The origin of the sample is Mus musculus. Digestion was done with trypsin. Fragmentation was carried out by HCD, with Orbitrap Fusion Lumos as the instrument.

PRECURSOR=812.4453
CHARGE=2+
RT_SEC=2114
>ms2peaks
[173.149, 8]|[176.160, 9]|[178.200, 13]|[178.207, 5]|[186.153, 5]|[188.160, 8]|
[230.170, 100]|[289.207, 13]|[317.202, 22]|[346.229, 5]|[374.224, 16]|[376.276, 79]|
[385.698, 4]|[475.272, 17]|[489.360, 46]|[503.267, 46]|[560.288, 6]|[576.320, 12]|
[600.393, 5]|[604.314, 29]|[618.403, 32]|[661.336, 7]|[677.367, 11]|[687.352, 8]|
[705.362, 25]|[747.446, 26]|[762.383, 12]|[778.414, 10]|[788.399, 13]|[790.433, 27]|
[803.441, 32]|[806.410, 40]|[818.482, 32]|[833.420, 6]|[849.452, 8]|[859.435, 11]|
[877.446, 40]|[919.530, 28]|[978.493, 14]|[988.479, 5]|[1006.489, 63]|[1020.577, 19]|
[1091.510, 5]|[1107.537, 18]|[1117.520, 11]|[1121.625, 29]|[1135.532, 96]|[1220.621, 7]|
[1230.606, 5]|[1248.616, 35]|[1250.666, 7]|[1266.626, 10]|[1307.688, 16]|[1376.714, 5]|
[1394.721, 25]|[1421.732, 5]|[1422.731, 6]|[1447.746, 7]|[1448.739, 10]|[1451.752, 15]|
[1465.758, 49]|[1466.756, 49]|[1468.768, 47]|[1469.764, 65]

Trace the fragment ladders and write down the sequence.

The precursor has m/z 812.4453 and charge 2+, which gives a neutral mass of 1622.876 Da.

Take water plus a proton (19.018) as the start and read the y series from the C-terminus:
y1 376.276: +357.258 = K(+229.16)
y2 489.360: +113.084 = L/I
y3 618.403: +129.043 = E
y4 747.446: +129.043 = E
y5 818.482: +71.036 = A
y6 919.530: +101.048 = T
y7 1020.577: +101.047 = T
y8 1121.625: +101.048 = T
y9 1250.666: +129.041 = E
y10 1307.688: +57.022 = G
From the last y ion up to MH+: 316.20 = S with the terminal +229.16

b ladder, read from the N-terminal end, beginning with a proton (1.007):
b1 317.202: +316.195 = S with the terminal +229.16
b2 374.224: +57.022 = G
b3 503.267: +129.043 = E
b4 604.314: +101.047 = T
b5 705.362: +101.048 = T
b6 806.410: +101.048 = T
b7 877.446: +71.036 = A
b8 1006.489: +129.043 = E
b9 1135.532: +129.043 = E
b10 1248.616: +113.084 = L/I
Final b -> MH+ less water: 357.26 = K(+229.16)

Peptide matched to the spectrum: [+229.1629]-SGETTTAEEIK[+229.1629], computed mass 1622.877 Da. The steps do not tell L from I, so the letters chosen there are not shown by the ladders.

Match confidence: 0.99
What each peak is: 230.17 tag ion | 1135.53 b9 | 376.28 y1 | 1006.49 b8 | 503.27 b3 | 489.36 y2 | 877.45 b7 | 806.41 b6 | 1248.62 b10 | 818.48 y5 | 618.40 y3 | 803.44 precursor-H2O(2+) | 604.31 b4 | 1121.63 y8 | 919.53 y6 | 747.45 y4 | 705.36 b5 | 317.20 b1 | 1020.58 y7 | 1107.54 a9 | 475.27 a3 | 1307.69 y10 | 374.22 b2 | 978.49 a8 | 788.40 b6-H2O | 289.21 a1 | 576.32 a4 | 677.37 a5 | 1117.52 b9-H2O | 859.44 b7-H2O | 778.41 a6 | 849.45 a7 | 687.35 b5-H2O | 1220.62 a10 | 1250.67 y9 | 988.48 b8-H2O | 1230.61 b10-H2O | 600.39 y3-H2O | 346.23 a2